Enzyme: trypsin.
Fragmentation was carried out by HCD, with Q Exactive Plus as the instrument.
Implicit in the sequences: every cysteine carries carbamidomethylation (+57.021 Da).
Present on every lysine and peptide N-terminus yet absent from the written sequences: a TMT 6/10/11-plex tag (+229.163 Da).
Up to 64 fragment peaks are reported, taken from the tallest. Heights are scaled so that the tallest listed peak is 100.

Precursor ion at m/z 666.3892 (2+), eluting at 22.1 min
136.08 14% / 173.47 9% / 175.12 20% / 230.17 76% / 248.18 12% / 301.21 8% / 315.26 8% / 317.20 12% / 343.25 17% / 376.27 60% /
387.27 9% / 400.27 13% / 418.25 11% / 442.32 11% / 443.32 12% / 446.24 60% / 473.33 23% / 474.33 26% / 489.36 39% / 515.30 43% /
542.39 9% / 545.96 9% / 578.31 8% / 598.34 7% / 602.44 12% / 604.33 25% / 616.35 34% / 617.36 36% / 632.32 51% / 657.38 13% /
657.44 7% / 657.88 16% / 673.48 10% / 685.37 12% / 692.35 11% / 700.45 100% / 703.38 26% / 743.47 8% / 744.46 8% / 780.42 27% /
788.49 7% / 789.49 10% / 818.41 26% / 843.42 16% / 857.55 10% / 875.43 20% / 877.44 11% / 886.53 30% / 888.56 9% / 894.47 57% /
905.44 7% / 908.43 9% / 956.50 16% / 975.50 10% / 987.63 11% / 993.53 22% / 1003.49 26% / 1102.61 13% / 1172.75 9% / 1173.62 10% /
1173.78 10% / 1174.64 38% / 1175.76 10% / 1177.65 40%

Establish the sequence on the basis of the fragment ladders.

Charge 2+ and m/z 666.3892 put the neutral mass of the precursor at 1330.764 Da.

y ladder from the C-terminus, baseline water + proton = 19.018:
y1 376.27: +357.25 = K(+229.16)
y2 489.36: +113.09 = L/I
y4 700.45: +211.09 = a gap (could be N + P, in either order)
y5 886.53: +186.08 = W
Last y ion to MH+: 445.24 = a gap (could be D + T, or E + S, after taking off the terminal +229.16, in either order)

b series, N-terminal end first, starting from the mass of a proton (1.007):
b1 317.20: +316.19 = S with the terminal +229.16
b2 446.24: +129.04 = E
b3 632.32: +186.08 = W
b5 843.42: +211.10 = a gap (could be N + P, in either order)
b6 956.50: +113.08 = L/I
What remains between the final b ion and the whole peptide (MH+, less water)? 357.26 = K(+229.16)

Putting the steps together: SEW<gap 211.10>LK. This is not a full sequence. Any L could be I.

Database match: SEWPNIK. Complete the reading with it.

- PN: calculated 211.096, observed 211.10
Peptide mass: 1330.765 Da (calculated).

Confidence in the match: 98%
Peaks accounted for:
230.17 tag ion
317.20 b1
376.27 y1
418.25 a2
446.24 b2
489.36 y2
604.33 a3
632.32 b3
657.38 p-H2O 2+
657.88 p-NH3 2+
700.45 y4
843.42 b5
886.53 y5
956.50 b6